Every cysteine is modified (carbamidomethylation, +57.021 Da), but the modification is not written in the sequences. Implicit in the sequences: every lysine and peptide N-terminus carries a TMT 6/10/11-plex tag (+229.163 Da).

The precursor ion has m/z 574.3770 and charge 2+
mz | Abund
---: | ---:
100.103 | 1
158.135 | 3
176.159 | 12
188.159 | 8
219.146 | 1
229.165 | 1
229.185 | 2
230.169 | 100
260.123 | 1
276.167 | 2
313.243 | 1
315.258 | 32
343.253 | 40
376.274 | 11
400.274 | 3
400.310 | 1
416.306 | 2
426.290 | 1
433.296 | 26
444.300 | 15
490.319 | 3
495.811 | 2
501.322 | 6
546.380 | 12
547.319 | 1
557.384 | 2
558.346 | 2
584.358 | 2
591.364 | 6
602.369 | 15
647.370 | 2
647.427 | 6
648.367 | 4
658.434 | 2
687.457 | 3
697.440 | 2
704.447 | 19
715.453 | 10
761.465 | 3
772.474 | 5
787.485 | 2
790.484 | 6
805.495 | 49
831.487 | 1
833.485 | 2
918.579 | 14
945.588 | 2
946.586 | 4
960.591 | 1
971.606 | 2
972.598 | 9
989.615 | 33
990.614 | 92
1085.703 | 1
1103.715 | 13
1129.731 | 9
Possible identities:
1. ITGTIGK 0.99
Modifications: only the fixed ones
Calculated monoisotopic mass: 1146.7378 Da
Error: +1.4 ppm
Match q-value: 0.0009
Neutral mass: 1146.739 Da
Order taken from the database: none
Peak assignments: 376.27 [y1] | 433.30 [y2] | 546.38 [y3] | 647.43 [y4] | 704.45 [y5] | 805.50 [y6] | 343.25 [b1] | 444.30 [b2] | 501.32 [b3] | 602.37 [b4] | 715.45 [b5] | 772.47 [b6] | 787.49 [y6-H2O] | 426.29 [b2-H2O] | 584.36 [b4-H2O] | 697.44 [b5-H2O] | 315.26 [a1] | 416.31 [a2] | 687.46 [a5] | 260.12 [TGT internal] | 230.17 [intact tag]

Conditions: The sample under study is from Nematostella vectensis. The proteins underwent trypsin digestion. Instrument for these spectra: Q Exactive.